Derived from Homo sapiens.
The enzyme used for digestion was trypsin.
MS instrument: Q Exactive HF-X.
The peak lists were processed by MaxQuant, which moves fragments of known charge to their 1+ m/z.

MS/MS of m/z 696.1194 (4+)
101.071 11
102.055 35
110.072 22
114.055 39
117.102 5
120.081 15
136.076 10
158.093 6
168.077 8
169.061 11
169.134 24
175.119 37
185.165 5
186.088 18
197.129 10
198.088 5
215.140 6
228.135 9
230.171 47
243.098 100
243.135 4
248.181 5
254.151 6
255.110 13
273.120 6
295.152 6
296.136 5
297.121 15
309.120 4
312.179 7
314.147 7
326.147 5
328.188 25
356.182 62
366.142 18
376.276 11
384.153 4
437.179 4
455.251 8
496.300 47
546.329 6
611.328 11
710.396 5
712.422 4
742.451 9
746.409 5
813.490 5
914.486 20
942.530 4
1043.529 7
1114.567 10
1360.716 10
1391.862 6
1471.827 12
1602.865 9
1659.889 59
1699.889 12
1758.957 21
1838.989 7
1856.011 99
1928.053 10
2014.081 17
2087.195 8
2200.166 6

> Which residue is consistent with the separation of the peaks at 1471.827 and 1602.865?
The match is methionine (M): gap 131.038, residue mass 131.040.

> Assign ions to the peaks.
- Imm-Q, 101.071
- Imm-E, 102.055
- Imm-H, 110.072
- b1+, 114.055
- Imm-F, 120.081
- y1-NH3+, 158.093
- int. PV-CO, 169.134
- y1+, 175.119
- int. QG, 186.088
- int. PV, 197.129
- int. EL-CO, 215.140
- int. VQ, 228.135
- intact tag, 230.171
- b2+, 243.098
- int. EL, 243.135
- int. PVG, 254.151
- int. GQS-H2O, 255.110
- int. GQS, 273.120
- y2-NH3+, 295.152
- y2+, 312.179
- int. QGQ, 314.147
- a3+, 328.188
- b3+, 356.182
- b4+, 455.251
- y4+, 496.300
- int. GMK[TMT6plex], 546.329
- y5+, 611.328
- y6+, 710.396
- int. PVGMK[TMT6plex], 742.451
- int. PVGMK[TMT6plex]A, 813.490
- y8+, 914.486
- y9+, 1043.529
- y10+, 1114.567
- y11+, 1471.827
- y12+, 1602.865
- y13+, 1659.889
- y14+, 1758.957
- y15-NH3+, 1838.989
- y15+, 1856.011
- y17+, 2014.081

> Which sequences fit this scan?
* [Acetyl]-AELVQGQSAPVGMK[TMT6plex]AEGFVDALHR - near certain, 99%

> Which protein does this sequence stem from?
Far upstream element-binding protein 3 (FUBP3, Q96I24), residues 2 to 25.

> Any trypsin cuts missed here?
Number missed: 1, directly after K14.

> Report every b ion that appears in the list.
b1, b2, b3 and b4.

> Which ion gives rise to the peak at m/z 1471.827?
m/z 1471.827 is assigned as y11+, that is, the last 11 residues (KAEGFVDALHR), charge 1+.